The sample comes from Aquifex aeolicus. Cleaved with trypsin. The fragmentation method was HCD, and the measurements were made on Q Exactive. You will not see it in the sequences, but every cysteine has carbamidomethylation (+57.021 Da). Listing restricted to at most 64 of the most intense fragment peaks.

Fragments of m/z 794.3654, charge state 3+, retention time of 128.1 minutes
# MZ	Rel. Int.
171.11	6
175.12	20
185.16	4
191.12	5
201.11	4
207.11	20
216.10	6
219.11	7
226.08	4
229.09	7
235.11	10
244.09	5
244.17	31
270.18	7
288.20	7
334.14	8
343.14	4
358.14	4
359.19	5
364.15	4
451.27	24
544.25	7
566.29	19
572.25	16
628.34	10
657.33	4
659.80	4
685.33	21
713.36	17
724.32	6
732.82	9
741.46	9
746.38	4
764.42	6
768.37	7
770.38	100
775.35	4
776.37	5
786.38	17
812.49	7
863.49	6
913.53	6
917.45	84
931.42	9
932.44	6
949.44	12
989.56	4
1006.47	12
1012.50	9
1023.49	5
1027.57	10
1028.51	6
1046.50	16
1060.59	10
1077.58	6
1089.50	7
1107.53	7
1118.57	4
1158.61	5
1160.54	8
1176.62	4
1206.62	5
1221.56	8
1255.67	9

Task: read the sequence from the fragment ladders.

Given a precursor m/z of 794.3654 and a charge of 3+, the neutral mass equals 2380.074 Da.

y series from the C-terminal end, starting value H2O + H+ (19.018):
y1 175.12: +156.10 = R
y2 288.20: +113.08 = L/I
y3 451.27: +163.07 = Y
y4 566.29: +115.02 = D
y5 713.36: +147.07 = F
y6 770.38: +57.02 = G
y7 917.45: +147.07 = F
y8 1046.50: +129.05 = E
y9 1160.54: +114.04 = N
From the last y ion up to MH+: 1220.54 = an unread stretch

b series, read from the N-terminus, beginning at a proton (1.007):
b2 235.11: +234.10 = a gap consistent with A + Y, or F + S, or H + P
b3 364.15: +129.04 = E
b5 572.25: +208.10 = a gap consistent with A + H
b6 685.33: +113.08 = L/I
b7 786.38: +101.05 = T
b8 949.44: +163.06 = Y
b9 1006.47: +57.03 = G
b10 1107.53: +101.06 = T
b11 1221.56: +114.03 = N

Sequence with mass gaps: [gap 234.10]E[gap 208.10]LTYGTNNEFGFDYLR. L = Leu or Ile.

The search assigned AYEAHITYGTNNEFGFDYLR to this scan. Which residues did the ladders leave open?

AY accounts for the 234.10 gap (calc. 234.100).
AH accounts for the 208.10 gap (calc. 208.096).
Peptide mass: 2380.076 Da (calculated).

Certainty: confident, 99%
Marked peaks:
y6 770.38
y7 917.45
y3 451.27
b6 685.33
y1 175.12
a2 207.11
y4 566.29
y5 713.36
b7 786.38
y8 1046.50
b5 572.25
b8 949.44
b9 1006.47
b2 235.11
b8-H2O 931.42
b13 2+ 732.82
y9 1160.54
int. EFG 334.14
b11 1221.56
b10-H2O 1089.50
b7-H2O 768.37
a5 544.25
int. NN 229.09
b10 1107.53
y2 288.20
int. TN 216.10
b13-NH3 2+ 724.32
int. NE 244.09
b3 364.15
int. NNE 358.14
int. NE-H2O 226.08